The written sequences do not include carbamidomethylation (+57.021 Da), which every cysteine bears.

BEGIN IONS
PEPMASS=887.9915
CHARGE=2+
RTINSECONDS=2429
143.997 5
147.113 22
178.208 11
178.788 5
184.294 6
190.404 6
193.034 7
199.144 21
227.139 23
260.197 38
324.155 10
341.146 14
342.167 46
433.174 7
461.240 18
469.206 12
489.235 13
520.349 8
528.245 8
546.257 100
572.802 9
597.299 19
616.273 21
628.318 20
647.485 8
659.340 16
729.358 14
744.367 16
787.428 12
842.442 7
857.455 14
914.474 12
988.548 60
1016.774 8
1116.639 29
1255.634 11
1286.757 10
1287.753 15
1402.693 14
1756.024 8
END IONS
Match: [Delta:H(2)C(2)]-LSDFGIKPNEQFIIK
How sure: 90%
Not ruled out: none
Modified residues: an acetaldehyde adduct on the N-terminus
Calculated mass: 1773.9665 Da
Error: +1.1 ppm
Explained intensity: 79%
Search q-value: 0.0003
Protein's organism: Flavobacterium johnsoniae
Stretches of unproven order: L1-S2, P8-Q11
Peak identities: 546.257 is b5, 988.548 is y8, 342.167 is b3, 260.197 is y2, 1116.639 is y9, 227.139 is b2, 147.113 is y1, 616.273 is internal PNEQF, 199.144 is a2, 628.318 is b11^2+, 461.240 is a4, 659.340 is b6, 1287.753 is y11 iso1, 341.146 is internal PNE, 729.358 is internal PNEQFI, 1402.693 is b12, 489.235 is b4, 787.428 is b7, 469.206 is internal PNEQ, 1255.634 is b11, 1286.757 is y11, 324.155 is b3-18, 520.349 is y4, 528.245 is b5-18

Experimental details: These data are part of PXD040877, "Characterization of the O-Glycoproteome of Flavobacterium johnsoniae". The specimen is from Flavobacterium johnsoniae UW101. Digestion was done with trypsin. Mass spectrometer: Orbitrap Fusion Lumos.